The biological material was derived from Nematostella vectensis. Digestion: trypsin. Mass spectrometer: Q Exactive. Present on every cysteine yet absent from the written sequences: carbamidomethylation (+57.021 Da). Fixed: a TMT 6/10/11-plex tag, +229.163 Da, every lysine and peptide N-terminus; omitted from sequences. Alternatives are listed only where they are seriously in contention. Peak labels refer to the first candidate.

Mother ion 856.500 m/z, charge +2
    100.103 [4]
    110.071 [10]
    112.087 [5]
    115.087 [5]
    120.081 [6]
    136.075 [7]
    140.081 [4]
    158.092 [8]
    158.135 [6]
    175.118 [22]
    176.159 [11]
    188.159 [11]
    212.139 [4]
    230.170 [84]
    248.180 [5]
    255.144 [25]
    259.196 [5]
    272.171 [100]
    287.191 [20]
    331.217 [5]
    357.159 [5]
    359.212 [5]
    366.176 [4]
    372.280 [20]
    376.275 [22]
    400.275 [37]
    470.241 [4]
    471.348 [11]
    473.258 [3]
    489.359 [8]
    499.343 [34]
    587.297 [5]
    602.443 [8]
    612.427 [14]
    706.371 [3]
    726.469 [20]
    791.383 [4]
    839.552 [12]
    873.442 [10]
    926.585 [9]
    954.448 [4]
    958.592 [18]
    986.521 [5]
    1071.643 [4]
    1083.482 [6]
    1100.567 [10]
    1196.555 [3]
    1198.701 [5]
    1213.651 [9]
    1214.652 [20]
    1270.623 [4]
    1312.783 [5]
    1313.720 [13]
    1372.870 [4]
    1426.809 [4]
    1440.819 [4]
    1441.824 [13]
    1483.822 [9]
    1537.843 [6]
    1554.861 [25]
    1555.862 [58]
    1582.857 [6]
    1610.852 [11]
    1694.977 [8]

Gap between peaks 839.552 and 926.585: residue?
The residue matching the gap of 87.033 is serine (S), residue mass 87.032.

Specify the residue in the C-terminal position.
Arginine, i.e. R.

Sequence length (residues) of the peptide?
It contains 15 residues.

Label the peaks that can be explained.
112.09: Imm-R-NH3
158.09: y1-NH3
175.12: y1
230.17: tag ion
255.14: y2-NH3
259.20: a1
272.17: y2
287.19: b1
372.28: a2
400.28: b2
471.35: a3
499.34: b3
612.43: b4
726.47: b5
839.55: b6
873.44: y9
926.59: b7
986.52: y10
1100.57: y11
1198.70: b11
1213.65: y12
1440.82: b13

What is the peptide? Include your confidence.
{"GLVLNLSSGAGLEPR": "99%"}

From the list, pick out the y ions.
y1, y2, y9, y10, y11 and y12.